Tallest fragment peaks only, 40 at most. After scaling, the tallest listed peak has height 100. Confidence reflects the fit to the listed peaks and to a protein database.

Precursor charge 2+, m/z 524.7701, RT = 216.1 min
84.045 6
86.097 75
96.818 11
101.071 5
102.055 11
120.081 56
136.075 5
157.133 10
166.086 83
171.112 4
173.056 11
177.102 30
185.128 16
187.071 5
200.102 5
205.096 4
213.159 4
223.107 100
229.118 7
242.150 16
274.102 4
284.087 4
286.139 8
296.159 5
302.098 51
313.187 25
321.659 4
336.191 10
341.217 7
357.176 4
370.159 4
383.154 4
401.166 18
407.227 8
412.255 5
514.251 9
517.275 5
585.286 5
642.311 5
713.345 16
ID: DGEVLQALGF (confident)
Modifications: none
Formula: C47H73N11O16
Calculated monoisotopic mass: 1047.5237 Da
Error: +1.9 ppm
Cleavages seen: 8 of 9
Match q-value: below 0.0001
Measured neutral mass: 1047.526 Da
Marked peaks: y(1) +F 166.09, y(2) +G 223.11, y(3) +L 336.19, y(4) +A 407.23, b(2) +DG 173.06, b(3) +E 302.10, b(4) +V 401.17, b(5) +L 514.25, b(6) +Q 642.31, b(7) +A 713.35, y(2)-H2O 205.10, b(3)-H2O 284.09, b(4)-H2O 383.15, a(3) 274.10, int AL-CO 157.13, int LG 171.11, int AL 185.13, int GE 187.07, int QA 200.10, int VL 213.16, int EV 229.12, int LQ 242.15, int GEV 286.14, int LQA 313.19, int VLQ 341.22, int VLQA 412.26, E-H2O immonium 84.05, L/I immonium 86.10, Q immonium 101.07, E immonium 102.06, F immonium 120.08

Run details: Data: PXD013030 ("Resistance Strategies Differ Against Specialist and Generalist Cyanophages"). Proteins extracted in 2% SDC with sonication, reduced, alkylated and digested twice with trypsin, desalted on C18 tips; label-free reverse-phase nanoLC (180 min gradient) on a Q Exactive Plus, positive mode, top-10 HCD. Conditions of this sample: organism: Synechococcus; treatment: cyanophage infection. Enzymatic digestion was performed using trypsin. The fragments were produced by HCD.